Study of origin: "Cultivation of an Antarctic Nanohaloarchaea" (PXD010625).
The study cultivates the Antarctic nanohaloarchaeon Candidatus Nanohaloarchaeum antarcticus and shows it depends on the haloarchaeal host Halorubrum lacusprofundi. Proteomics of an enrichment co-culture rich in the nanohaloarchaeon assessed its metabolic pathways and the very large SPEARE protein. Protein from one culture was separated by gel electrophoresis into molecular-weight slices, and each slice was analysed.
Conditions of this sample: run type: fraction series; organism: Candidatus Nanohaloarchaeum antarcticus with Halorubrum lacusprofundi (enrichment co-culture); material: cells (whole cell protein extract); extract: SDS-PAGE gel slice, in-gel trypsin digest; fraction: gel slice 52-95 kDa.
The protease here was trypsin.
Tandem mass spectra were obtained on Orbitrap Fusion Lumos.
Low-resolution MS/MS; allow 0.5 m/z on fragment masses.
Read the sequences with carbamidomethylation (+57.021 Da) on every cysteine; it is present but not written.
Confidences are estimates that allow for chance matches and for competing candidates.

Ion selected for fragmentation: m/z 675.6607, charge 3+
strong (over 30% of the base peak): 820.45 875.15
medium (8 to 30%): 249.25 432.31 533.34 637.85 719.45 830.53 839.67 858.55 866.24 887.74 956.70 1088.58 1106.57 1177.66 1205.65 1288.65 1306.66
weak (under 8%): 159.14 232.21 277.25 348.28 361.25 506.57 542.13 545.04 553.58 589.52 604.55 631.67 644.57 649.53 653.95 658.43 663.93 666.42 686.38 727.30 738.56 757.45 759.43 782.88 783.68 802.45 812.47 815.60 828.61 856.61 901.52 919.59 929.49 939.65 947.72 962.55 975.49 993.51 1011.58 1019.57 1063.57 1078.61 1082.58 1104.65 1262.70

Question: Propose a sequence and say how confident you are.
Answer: LYALDRDDGSVTWTAEGR (99%)

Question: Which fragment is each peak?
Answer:
| m/z | ion |
|---|---|
| 159.14 | immonium W |
| 232.21 | y2 |
| 249.25 | a2 |
| 277.25 | b2 |
| 348.28 | b3 |
| 361.25 | y3 |
| 432.31 | y4 |
| 533.34 | y5 |
| 653.95 | b12++ |
| 719.45 | y6 |
| 782.88 | y14++ |
| 802.45 | y7-H2O |
| 820.45 | y7 |
| 830.53 | y15-H2O++ or b7-NH3 |
| 839.67 | y15++ |
| 866.24 | y16-H2O++ |
| 875.15 | y16++ |
| 901.52 | y8-H2O |
| 919.59 | y8 |
| 956.70 | y17++ |
| 962.55 | b8 |
| 1019.57 | b9 |
| 1063.57 | y10 |
| 1088.58 | b10-H2O |
| 1106.57 | b10 |
| 1177.66 | a11 |
| 1205.65 | b11 |
| 1288.65 | b12-H2O |
| 1306.66 | b12 |